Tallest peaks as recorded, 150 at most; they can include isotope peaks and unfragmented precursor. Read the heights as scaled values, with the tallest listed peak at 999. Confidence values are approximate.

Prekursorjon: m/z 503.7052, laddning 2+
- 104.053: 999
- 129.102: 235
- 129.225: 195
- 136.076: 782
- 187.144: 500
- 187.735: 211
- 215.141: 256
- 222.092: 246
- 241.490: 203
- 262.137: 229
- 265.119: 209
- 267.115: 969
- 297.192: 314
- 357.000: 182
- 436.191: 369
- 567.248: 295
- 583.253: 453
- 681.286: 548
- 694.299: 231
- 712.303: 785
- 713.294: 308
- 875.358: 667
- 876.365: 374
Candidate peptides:
#1 MYEFC(pam)DK (strong)
PTMs: propionamide on C5; Formula: C44H63N9O14S2; Monoisotopic mass: 1005.3936 Da; Error: +2.2 ppm; Share of listed intensity explained: 64%; Cleavages seen: 5 of 6; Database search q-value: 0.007; Source protein: Large ribosomal subunit protein uL5 (rplE, A0A4P9C8B4); Protein positions: 96-102; Residues the ladder does not order: D6-K7
Annotation: 262.137 y2 | 436.191 y3 | 583.253 y4 | 712.303 y5 | 875.358 y6 | 129.102 y1-H2O | 694.299 y5-H2O | 267.115 a2 | 104.053 imm M | 136.076 imm Y | 876.365 y6 13C

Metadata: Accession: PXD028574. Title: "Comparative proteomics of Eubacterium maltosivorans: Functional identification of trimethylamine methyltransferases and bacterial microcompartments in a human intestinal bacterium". Sample species: Eubacterium maltosivorans. Cell pellets were sonicated, reduced (DTT), denatured (urea), alkylated (acrylamide), cleaned up by PAC on speedbeads, trypsin-digested overnight; peptides analysed by nanoLC-MS/MS on an Orbitrap Exploris 480. Sample conditions: material: cells; medium: basal medium with 2.5 g/L peptone and 2.5 g/L yeast extract; time: late exponential phase. Protease used: trypsin. Precursors were fragmented using HCD; instrument: Orbitrap Exploris 480.